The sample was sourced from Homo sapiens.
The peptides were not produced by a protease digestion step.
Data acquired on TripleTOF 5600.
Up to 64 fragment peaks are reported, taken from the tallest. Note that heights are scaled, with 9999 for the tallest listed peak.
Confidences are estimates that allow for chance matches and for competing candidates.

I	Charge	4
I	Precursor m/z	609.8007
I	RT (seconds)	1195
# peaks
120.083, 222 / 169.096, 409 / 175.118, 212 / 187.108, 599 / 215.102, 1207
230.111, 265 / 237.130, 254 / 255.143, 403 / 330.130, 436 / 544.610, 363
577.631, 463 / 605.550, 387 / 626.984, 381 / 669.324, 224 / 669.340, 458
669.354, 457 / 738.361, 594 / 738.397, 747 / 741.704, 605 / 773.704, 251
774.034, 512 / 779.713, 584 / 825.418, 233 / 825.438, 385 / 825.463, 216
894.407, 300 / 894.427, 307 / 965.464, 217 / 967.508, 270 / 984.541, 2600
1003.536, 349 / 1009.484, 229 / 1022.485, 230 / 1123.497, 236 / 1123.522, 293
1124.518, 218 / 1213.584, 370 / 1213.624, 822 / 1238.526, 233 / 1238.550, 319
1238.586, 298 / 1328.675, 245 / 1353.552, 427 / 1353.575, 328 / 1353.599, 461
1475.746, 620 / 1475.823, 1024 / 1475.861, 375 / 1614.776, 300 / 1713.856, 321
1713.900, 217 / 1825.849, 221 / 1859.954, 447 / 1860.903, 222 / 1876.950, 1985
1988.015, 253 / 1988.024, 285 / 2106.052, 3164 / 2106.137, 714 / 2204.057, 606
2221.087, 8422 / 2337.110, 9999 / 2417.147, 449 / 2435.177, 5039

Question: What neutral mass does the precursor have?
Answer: Using (m/z − 1.00728) × 4, the mass is 2435.174 Da.

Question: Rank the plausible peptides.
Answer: VDDTQFVRFDNDAASPRMVPR, secure

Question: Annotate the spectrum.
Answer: 175.118: y1, 984.541: y9, 1213.624: y11, 1328.675: y12, 1475.746: y13, 738.361: y13^2, 544.610: y14^3, 577.631: y15^3, 1003.536: y17^2, 669.340: y17^3, 2337.110: y20, 779.713: y20^3, 215.102: b2, 330.130: b3, 669.324: b11^2, 255.143: y2-NH3, 738.397: y6-NH3, 825.438: y7-NH3, 967.508: y9-NH3, 1614.776: y14-NH3, 1713.856: y15-NH3, 1859.954: y16-H2O, 1860.903: y16-NH3, 1988.015: y17-H2O, 2204.057: y19-H2O, 187.108: a2, 605.550: precursor-NH3^4, 230.111: int TQ, 120.083: immonium F

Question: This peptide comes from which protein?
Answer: HLA class I histocompatibility antigen, alpha chain E (HLA-E, P13747), residues 49 to 69.